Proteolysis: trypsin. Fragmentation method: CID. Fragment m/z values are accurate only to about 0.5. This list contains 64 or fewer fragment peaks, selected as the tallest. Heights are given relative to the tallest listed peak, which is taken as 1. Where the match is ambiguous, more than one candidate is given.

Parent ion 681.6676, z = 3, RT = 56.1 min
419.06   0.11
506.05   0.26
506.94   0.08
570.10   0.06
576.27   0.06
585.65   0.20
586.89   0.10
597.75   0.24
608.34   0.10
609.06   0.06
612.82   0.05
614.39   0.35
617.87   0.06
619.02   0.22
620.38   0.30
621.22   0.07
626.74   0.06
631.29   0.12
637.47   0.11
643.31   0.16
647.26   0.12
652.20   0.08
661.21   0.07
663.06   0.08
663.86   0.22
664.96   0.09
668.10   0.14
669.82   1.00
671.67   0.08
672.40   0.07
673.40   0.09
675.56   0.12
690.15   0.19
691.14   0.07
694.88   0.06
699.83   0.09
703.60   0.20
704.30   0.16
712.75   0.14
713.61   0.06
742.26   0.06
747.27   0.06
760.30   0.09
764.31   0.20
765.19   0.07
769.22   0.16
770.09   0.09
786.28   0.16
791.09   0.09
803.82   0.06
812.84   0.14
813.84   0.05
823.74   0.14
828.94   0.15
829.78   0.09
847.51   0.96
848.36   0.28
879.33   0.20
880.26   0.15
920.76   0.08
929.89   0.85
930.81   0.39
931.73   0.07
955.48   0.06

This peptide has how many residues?
18 residues.

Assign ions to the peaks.
- y3 +ERD, 419.06
- y4 +S, 506.05
- y5 +I, 619.02
- y6 +A, 690.15
- y7 +T, 791.09
- y10^2 +EHL, 585.65
- y11^2 +D, 643.31
- y12^2 +I, 699.83
- y13^2 +E, 764.31
- y14^2 +E, 828.94
- y15^2 +T, 879.33
- y16^2 +T, 929.89
- b10^2, 570.10
- b11^2 +L, 626.74
- b13^2 +TA, 712.75
- b14^2 +I, 769.22
- b15^2 +S, 812.84
- b17^2 +ER, 955.48
- y4 iso1, 506.94
- y6 iso1, 691.14

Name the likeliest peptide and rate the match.
ALTTEEIDEHLTAISERD
Posterior probability: 99%